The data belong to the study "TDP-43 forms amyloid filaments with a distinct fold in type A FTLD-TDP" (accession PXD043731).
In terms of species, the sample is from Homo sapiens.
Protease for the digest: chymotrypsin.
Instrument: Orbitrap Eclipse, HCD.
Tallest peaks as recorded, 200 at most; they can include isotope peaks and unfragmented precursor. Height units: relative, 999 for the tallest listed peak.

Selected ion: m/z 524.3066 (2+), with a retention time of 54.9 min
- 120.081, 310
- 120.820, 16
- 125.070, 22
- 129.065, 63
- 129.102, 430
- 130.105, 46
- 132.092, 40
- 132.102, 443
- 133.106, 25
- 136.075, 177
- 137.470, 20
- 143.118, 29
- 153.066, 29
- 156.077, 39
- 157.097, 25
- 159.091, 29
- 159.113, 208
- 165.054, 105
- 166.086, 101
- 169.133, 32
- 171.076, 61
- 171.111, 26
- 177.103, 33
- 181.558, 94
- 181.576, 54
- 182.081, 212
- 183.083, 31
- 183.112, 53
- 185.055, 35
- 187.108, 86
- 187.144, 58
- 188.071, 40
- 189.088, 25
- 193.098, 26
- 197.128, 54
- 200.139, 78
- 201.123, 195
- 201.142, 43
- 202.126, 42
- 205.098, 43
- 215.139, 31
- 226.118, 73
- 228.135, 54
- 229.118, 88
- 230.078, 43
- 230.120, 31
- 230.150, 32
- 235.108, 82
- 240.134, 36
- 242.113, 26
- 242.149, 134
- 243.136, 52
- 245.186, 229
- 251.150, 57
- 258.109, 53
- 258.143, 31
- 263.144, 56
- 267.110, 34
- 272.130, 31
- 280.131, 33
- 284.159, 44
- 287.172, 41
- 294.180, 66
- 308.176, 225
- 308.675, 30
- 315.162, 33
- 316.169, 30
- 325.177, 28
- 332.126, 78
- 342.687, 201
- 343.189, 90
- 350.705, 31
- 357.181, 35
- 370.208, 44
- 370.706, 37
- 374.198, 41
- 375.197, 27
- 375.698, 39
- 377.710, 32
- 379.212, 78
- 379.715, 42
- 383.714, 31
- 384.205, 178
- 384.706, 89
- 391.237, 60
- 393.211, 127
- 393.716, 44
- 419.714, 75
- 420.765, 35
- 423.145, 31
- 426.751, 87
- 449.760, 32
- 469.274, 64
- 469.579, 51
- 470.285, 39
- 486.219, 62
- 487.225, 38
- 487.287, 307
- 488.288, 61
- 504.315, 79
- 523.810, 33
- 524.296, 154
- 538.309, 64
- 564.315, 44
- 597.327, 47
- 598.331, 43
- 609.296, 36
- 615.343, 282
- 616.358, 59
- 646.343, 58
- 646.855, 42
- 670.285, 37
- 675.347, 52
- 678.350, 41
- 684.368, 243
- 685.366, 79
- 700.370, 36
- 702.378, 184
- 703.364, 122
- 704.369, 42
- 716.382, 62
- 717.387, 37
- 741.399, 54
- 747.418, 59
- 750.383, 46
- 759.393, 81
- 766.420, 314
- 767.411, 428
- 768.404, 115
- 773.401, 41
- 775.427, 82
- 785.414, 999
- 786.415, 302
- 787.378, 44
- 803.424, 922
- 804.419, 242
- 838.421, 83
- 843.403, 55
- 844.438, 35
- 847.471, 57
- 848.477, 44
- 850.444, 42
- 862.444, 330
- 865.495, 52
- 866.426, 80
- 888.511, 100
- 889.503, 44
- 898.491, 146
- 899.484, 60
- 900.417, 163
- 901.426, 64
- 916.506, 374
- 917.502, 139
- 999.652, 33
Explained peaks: b8-18 = 785.414, b8 = 803.424, y1 = 132.102, b9 = 916.506, b5 = 487.287, b8-18+i = 786.415, b6 = 615.343, b7-18 = 684.368, y2 = 245.186, b6^2 = 308.176, b7-18^2 = 342.687, internal SL = 201.123, b7 = 702.378, b9-18 = 898.491, b9+i = 917.502, internal LQ = 242.149, b8-18^2 = 393.211, a9 = 888.511, b7-18^2+i = 343.189, a8 = 775.427, b7-18+i = 685.366, b5-18 = 469.274, b5+i = 488.288, internal TS-18 = 171.076, internal TI-28 = 187.144, internal TI-18 = 197.128, internal SL-18 = 183.112, b8-18^2+i = 393.716, internal SL+i = 202.126, b3 = 287.172, b4-17 = 357.181, internal TI = 215.139, b6^2+i = 308.675, internal TS = 189.088, y1+i = 133.106
First choice: KGTSLQSTIL
How sure: almost certain
Modified residues: none; Calculated monoisotopic mass: 1046.5972 Da; Bonds covered: 6 of 9; Neutral mass: 1046.599 Da